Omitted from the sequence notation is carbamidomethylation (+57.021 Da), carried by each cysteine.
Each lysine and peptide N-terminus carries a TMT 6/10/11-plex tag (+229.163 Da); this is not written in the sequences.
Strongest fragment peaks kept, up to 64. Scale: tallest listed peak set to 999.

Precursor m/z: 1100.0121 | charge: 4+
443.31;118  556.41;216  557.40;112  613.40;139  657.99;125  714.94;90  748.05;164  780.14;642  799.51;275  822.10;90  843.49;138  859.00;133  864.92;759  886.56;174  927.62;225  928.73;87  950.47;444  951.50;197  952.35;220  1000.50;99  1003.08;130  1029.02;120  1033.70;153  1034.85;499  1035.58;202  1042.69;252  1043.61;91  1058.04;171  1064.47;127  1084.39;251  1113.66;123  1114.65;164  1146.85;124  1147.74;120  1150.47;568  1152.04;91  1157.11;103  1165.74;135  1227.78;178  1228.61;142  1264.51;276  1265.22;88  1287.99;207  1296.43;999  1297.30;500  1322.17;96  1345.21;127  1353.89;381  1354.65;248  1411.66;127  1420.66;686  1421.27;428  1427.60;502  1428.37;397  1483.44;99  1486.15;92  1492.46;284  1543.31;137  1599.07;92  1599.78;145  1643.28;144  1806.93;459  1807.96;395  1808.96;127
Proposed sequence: NVLGWQDANSTEFDPTTSHPVVVDMPEHNPGQM[+15.9949]GGTMR
Estimated probability: 65%
Also possible: NVLGWQDANSTEFDPTTSHPVVVDMPEHNPGQMGGTM[+15.9949]R (prob. 35%)
Fragment assignments, assuming the first:
950.47: y9
1064.47: y10
1427.60: y13
780.14: y14(2+)
1034.85: y19(2+)
1146.85: y21(2+)
1296.43: y24(2+)
1353.89: y25(2+)
443.31: b2
556.41: b3
613.40: b4
799.51: b5
927.62: b6
1042.69: b7
1113.66: b8
1227.78: b9
1806.93: b14
1165.74: b19(2+)
1420.66: b24(2+)
1486.15: b25(2+)
1599.07: b27(2+)
928.73: b6+i
951.50: y9+i
1043.61: b7+i
1228.61: b9+i
1807.96: b14+i

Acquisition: Organism: Homo sapiens. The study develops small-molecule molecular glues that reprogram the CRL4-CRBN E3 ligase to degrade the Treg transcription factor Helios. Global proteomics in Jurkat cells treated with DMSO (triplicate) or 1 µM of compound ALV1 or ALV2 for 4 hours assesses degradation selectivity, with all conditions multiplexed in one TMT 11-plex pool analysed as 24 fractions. Experimental condition: run type: fraction series; strain: Jurkat; material: cells; health: T-cell acute lymphoblastic leukemia cell line; time: 4 hours; tmt channels: vehicle (DMSO) x3, ALV1 1 µM, ALV2 1 µM; fraction: 16. The proteins underwent trypsin digestion. Mass spectrometer: Orbitrap Fusion Lumos. Fragmentation method: CID. Fragment masses are of low resolution, good to about 0.5 m/z.